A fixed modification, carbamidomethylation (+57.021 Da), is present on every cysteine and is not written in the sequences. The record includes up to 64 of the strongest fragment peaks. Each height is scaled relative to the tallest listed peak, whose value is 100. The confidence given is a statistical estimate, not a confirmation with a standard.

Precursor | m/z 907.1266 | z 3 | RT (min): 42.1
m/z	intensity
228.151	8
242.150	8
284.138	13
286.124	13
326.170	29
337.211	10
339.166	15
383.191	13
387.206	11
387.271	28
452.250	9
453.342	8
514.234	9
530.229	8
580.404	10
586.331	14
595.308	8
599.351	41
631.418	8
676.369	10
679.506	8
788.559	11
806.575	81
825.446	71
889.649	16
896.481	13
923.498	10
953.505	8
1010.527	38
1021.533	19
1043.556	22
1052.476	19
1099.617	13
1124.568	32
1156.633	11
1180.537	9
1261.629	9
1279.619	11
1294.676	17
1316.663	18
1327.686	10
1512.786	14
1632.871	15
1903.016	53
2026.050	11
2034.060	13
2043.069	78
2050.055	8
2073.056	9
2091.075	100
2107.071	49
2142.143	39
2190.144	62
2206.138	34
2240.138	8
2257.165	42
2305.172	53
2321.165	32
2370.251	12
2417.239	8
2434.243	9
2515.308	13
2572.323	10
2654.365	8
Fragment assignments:
mz,ion
2043.07,y_22-CH4SO
825.45,y_7
1903.02,y_20
2107.07,y_22
2257.17,y_24-CH4SO
599.35,y_5
2142.14,y_23-CH4SO
1010.53,y_10
2206.14,y_23
1124.57,y_11
2321.17,y_24
326.17,internal PLD
387.27,y_3
1294.68,y_13
1632.87,y_17
383.19,internal GPLD
896.48,y_8
286.12,b_3
2370.25,y_25-CH4SO
923.50,y_19(2+)
514.23,b_5
2434.24,y_25
953.51,y_9
2417.24,y_25-NH3
2050.06,y_21
242.15,internal GAL
Proposed peptide: MGPLDVGM(+15.99)GGRPGALGLNGGAPEPDVLR
Chance of being right: 0.80
Runners-up: M(+15.99)GPLDVGMGGRPGALGLNGGAPEPDVLR (confidence 0.15)
The doubt is over which residue is modified.
Measured neutral mass: 2718.358 Da

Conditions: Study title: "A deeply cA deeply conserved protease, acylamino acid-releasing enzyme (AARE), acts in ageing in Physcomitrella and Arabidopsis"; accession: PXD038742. The sample: organism: Physcomitrella patens. The proteins underwent trypsin digestion. Measured on Q Exactive.